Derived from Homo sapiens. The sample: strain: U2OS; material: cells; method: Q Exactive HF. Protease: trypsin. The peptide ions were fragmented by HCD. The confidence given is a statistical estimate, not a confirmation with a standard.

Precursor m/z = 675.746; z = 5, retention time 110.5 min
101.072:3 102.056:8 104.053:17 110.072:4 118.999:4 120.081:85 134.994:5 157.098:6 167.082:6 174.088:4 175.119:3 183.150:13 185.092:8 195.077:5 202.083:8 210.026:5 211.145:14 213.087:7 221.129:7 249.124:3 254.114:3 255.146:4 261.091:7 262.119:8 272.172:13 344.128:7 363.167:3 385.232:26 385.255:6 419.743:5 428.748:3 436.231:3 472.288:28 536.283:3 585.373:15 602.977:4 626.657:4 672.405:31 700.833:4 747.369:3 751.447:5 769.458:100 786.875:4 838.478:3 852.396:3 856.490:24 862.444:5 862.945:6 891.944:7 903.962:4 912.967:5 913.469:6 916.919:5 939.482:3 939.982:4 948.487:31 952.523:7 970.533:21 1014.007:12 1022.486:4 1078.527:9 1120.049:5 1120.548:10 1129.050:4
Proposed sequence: IPLPPHLC[Carbamidomethyl]RPMPAQDTAMETFNSPSLSLPR via the M+1 peak
Conf.: good
Modified residues: carbamidomethylation on C8; Chemical formula: C148H237N41O43S3; Share of listed intensity explained: 89%; Bond coverage: 16 of 29; Protein match: Prickle planar cell polarity protein 3 (PRICKLE3, O43900); Species: Homo sapiens
Annotation: 175.119 = y1, 272.172 = y2, 385.255 = y3, 472.288 = y4, 585.373 = y5, 672.405 = y6, 769.458 = y7, 385.232 = y7++, 856.490 = y8, 428.748 = y8++, 970.533 = y9, 211.145 = b2, 862.444 = b15++, 912.967 = b16++, 948.487 = b17++, 1014.007 = b18++, 1078.527 = b19++, 1129.050 = b20++, 255.146 = y2-NH3, 751.447 = y7-H2O, 838.478 = y8-H2O, 419.743 = y8-H2O++, 952.523 = y9-H2O, 1022.486 = y19-H2O++, 903.962 = b16-H2O++, 939.482 = b17-H2O++, 1120.049 = b20-H2O++, 1120.548 = b20-NH3++, 183.150 = a2, 157.098 = internal SP-CO, 167.082 = internal SP-H2O, 174.088 = internal NS-CO, 185.092 = internal SP, 202.083 = internal NS, 221.129 = internal TF-CO, 249.124 = internal TF, 261.091 = internal ME, 262.119 = internal FN, 363.167 = internal TFN, 101.072 = Q immonium, 102.056 = E immonium, 104.053 = M immonium, 110.072 = H immonium, 120.081 = F immonium, 862.945 = b15++ 13C, 913.469 = b16++ 13C, 939.982 = b17-H2O++ 13C